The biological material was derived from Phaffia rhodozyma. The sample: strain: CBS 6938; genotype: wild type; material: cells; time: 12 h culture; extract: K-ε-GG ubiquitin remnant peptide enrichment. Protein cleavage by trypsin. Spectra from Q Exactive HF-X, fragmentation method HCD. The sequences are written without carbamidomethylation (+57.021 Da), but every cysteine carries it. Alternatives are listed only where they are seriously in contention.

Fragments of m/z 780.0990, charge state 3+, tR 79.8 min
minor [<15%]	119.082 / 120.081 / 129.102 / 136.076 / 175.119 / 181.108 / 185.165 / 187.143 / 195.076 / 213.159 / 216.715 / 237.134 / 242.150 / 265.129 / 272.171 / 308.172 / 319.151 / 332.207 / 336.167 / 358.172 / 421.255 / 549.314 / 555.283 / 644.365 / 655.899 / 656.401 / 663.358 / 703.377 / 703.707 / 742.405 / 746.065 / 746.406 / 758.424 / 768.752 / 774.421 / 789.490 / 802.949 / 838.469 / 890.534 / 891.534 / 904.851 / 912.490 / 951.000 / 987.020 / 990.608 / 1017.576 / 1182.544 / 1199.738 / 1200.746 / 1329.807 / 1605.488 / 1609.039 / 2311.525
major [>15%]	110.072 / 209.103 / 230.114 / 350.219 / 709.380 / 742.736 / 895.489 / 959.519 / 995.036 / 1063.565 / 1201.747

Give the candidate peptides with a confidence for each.
IVHAQNAIGFNRPYIQLVER (99%)

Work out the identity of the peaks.
175.12 = y1, 1017.58 = y8, 746.41 = y12²⁺, 802.95 = y13²⁺, 838.47 = y14²⁺, 895.49 = y15²⁺, 959.52 = y16²⁺, 995.04 = y17²⁺, 1063.57 = y18²⁺, 742.41 = y19³⁺, 213.16 = b2, 350.22 = b3, 421.26 = b4, 549.31 = b5, 663.36 = b6, 709.38 = y11-NH3²⁺, 951.00 = y16-NH3²⁺, 332.21 = b3-H2O, 185.17 = a2, 774.42 = parent-NH3³⁺, 181.11 = int HA-CO, 209.10 = int HA, 237.13 = int VH, 242.15 = int IQ, 308.17 = int VHA, 110.07 = imm H, 120.08 = imm F, 136.08 = imm Y, 742.74 = y19³⁺ iso1